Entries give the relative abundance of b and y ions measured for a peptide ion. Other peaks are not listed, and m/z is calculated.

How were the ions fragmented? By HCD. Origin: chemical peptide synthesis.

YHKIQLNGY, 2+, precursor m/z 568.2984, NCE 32
182.081 : 639 <y1+>
239.103 : 440 <y2+>
301.130 : 999 <b2+>
335.687 : 20 <b5++>
353.146 : 110 <y3+>
392.229 : 120 <b6++>
429.224 : 170 <b3+>
449.251 : 30 <b7++>
466.230 : 30 <y4+>
477.761 : 140 <b8++>
486.767 : 250 <y8++>
542.309 : 280 <b4+>
594.288 : 70 <y5+>
670.367 : 270 <b5+>
707.372 : 20 <y6+>
783.451 : 240 <b6+>
835.467 : 380 <y7+>
897.494 : 70 <b7+>
954.516 : 50 <b8+>
972.526 : 70 <y8+>

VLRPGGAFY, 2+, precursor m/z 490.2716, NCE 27
182.081 : 999 <y1+>
213.160 : 50 <b2+>
326.200 : 70 <b7++>
329.150 : 290 <y2+>
369.261 : 190 <b3+>
399.735 : 140 <b8++>
580.357 : 30 <b6+>
611.282 : 70 <y6+>
651.394 : 539 <b7+>
767.383 : 110 <y7+>
798.462 : 559 <b8+>
880.468 : 40 <y8+>

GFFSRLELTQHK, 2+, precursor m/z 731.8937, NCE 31
147.113 : 250 <y1+>
205.097 : 80 <b2+>
284.172 : 639 <y2+>
352.166 : 30 <b3+>
412.230 : 60 <y3+>
513.278 : 140 <y4+>
526.282 : 40 <b9++>
556.315 : 20 <y9++>
590.311 : 30 <b10++>
595.299 : 100 <b5+>
626.362 : 120 <y5+>
629.849 : 30 <y10++>
658.841 : 310 <b11++>
703.383 : 10 <y11++>
708.383 : 60 <b6+>
755.405 : 30 <y6+>
837.425 : 280 <b7+>
868.489 : 50 <y7+>
950.509 : 240 <b8+>
1051.557 : 220 <b9+>
1111.622 : 30 <y9+>
1179.616 : 999 <b10+>
1258.690 : 20 <y10+>
1316.675 : 130 <b11+>

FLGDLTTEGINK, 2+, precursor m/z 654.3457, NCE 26
147.113 : 20 <y1+>
261.160 : 360 <b2+>
318.181 : 50 <b3+>
431.261 : 70 <y4+>
433.208 : 110 <b4+>
546.292 : 40 <b5+>
560.304 : 40 <y5+>
580.812 : 50 <y11++>
647.340 : 20 <b6+>
661.352 : 110 <y6+>
762.399 : 270 <y7+>
875.483 : 150 <y8+>
990.510 : 90 <y9+>
1047.536 : 999 <b10+>
1160.616 : 60 <y11+>

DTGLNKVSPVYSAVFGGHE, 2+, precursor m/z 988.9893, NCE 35
148.060 : 30 <y1+>
217.082 : 110 <b2+>
274.103 : 320 <b3+>
285.119 : 689 <y2+>
342.141 : 290 <y3+>
387.187 : 250 <b4+>
399.162 : 649 <y4+>
456.743 : 20 <b9++>
501.230 : 200 <b5+>
506.277 : 20 <b10++>
546.231 : 999 <y5+>
629.325 : 110 <b6+>
631.325 : 20 <b12++>
645.299 : 320 <y6+>
716.336 : 210 <y7+>
728.394 : 529 <b7+>
738.878 : 50 <y14++>
795.899 : 20 <y15++>
803.368 : 270 <y8+>
815.426 : 210 <b8+>
852.441 : 20 <y16++>
915.463 : 30 <b18++>
931.476 : 60 <y18++>
966.432 : 220 <y9+>
1011.547 : 70 <b10+>
1065.500 : 30 <y10+>
1162.553 : 370 <y11+>
1174.610 : 30 <b11+>
1249.585 : 410 <y12+>
1348.653 : 120 <y13+>
1476.748 : 30 <y14+>

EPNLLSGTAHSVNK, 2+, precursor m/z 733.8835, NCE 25
147.113 : 51 <y1+>
227.103 : 26 <b2+>
261.156 : 192 <y2+>
341.146 : 51 <b3+>
360.224 : 51 <y3+>
447.256 : 154 <y4+>
450.730 : 13 <y9++>
454.230 : 141 <b4+>
507.272 : 51 <y10++>
563.814 : 38 <y11++>
567.314 : 128 <b5+>
584.315 : 115 <y5+>
620.836 : 166 <y12++>
654.346 : 38 <b6+>
655.352 : 90 <y6+>
660.831 : 26 <b13++>
669.362 : 230 <y13++>
756.400 : 77 <y7+>
813.421 : 359 <y8+>
900.453 : 999 <y9+>
1013.537 : 487 <y10+>
1020.511 : 38 <b10+>
1107.543 : 26 <b11+>
1126.621 : 64 <y11+>
1206.611 : 38 <b12+>
1240.664 : 51 <y12+>
1320.654 : 26 <b13+>

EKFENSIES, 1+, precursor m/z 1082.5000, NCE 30
235.092 : 130 <y2+>
258.145 : 440 <b2+>
405.213 : 989 <b3+>
534.256 : 999 <b4+>
549.251 : 100 <y5+>
648.299 : 460 <b5+>
735.331 : 450 <b6+>
848.415 : 729 <b7+>
977.457 : 639 <b8+>

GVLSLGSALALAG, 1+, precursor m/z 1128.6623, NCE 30
157.097 : 76 <b2+>
260.160 : 61 <y3+>
270.181 : 303 <b3+>
357.213 : 379 <b4+>
470.297 : 212 <b5+>
527.319 : 212 <b6+>
614.351 : 182 <b7+>
685.388 : 863 <b8+>
798.472 : 575 <b9+>
869.509 : 999 <b10+>
982.593 : 182 <b11+>

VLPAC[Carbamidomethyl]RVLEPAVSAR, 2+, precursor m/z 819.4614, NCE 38
175.119 : 589 <y1+>
213.160 : 170 <b2+>
246.156 : 70 <y2+>
310.213 : 40 <b3+>
333.188 : 120 <y3+>
432.257 : 40 <y4+>
503.294 : 30 <y5+>
549.325 : 60 <y10++>
600.346 : 999 <y6+>
629.340 : 50 <y11++>
664.859 : 20 <y12++>
697.381 : 140 <b6+>
713.385 : 440 <y13++>
729.389 : 210 <y7+>
769.927 : 70 <y14++>
796.450 : 40 <b7+>
842.473 : 440 <y8+>
909.534 : 50 <b8+>
941.541 : 350 <y9+>
1038.576 : 410 <b9+>
1206.666 : 120 <b11+>
1257.673 : 20 <y11+>
1305.735 : 50 <b12+>
1392.767 : 40 <b13+>
1463.804 : 50 <b14+>

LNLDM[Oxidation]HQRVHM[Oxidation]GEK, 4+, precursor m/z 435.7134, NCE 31
147.113 : 397 <y1+>
228.134 : 615 <b2+>
276.155 : 38 <y2+>
333.177 : 230 <y3+>
379.858 : 90 <y9+++>
428.869 : 269 <y10+++>
436.724 : 192 <y7++>
467.212 : 282 <y11+++>
480.212 : 154 <y4+>
488.899 : 166 <b12+++>
500.753 : 397 <y8++>
504.906 : 692 <y12+++>
542.921 : 307 <y13+++>
569.283 : 512 <y9++>
617.271 : 102 <y5+>
642.800 : 320 <y10++>
700.314 : 999 <y11++>
716.340 : 51 <y6+>
756.856 : 102 <y12++>

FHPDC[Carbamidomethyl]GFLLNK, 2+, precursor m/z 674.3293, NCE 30
147.113 : 30 <y1+>
261.156 : 80 <y2+>
285.135 : 999 <b2+>
374.240 : 40 <y3+>
487.324 : 40 <y4+>
532.266 : 80 <y9++>
600.795 : 80 <y10++>
691.414 : 20 <y6+>
714.266 : 10 <b6+>
851.444 : 70 <y7+>
861.335 : 40 <b7+>
966.471 : 40 <y8+>
974.419 : 50 <b8+>
1063.524 : 829 <y9+>
1087.503 : 40 <b9+>

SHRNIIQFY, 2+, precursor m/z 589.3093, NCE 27
182.081 : 190 <y1+>
225.098 : 60 <b2+>
304.667 : 120 <b5++>
329.150 : 360 <y2+>
361.209 : 160 <b6++>
381.199 : 30 <b3+>
425.238 : 999 <b7++>
457.208 : 60 <y3+>
495.242 : 40 <b4+>
498.772 : 440 <b8++>
545.793 : 10 <y8++>
570.292 : 10 <y4+>
608.326 : 200 <b5+>
721.410 : 539 <b6+>
849.469 : 619 <b7+>
953.520 : 60 <y7+>
996.537 : 80 <b8+>

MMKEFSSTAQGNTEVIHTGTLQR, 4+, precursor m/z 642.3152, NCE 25
175.119 : 31 <y1+>
263.088 : 42 <b2+>
406.722 : 31 <y7++>
471.707 : 83 <b8++>
507.225 : 52 <b9++>
512.799 : 42 <y9++>
518.606 : 114 <y14+++>
542.285 : 62 <y15+++>
571.254 : 104 <b10++>
574.331 : 42 <y5+>
577.320 : 73 <y10++>
599.765 : 31 <b11++>
604.978 : 21 <y17+++>
627.844 : 146 <y11++>
667.294 : 42 <b5+>
675.378 : 94 <y6+>
684.865 : 219 <y12++>
713.376 : 999 <y13++>
754.326 : 52 <b6+>
768.724 : 73 <y21+++>
777.405 : 479 <y14++>
812.437 : 94 <y7+>
812.924 : 208 <y15++>
841.358 : 42 <b7+>
863.448 : 42 <y16++>
925.521 : 42 <y8+>
942.406 : 94 <b8+>
1013.443 : 62 <b9+>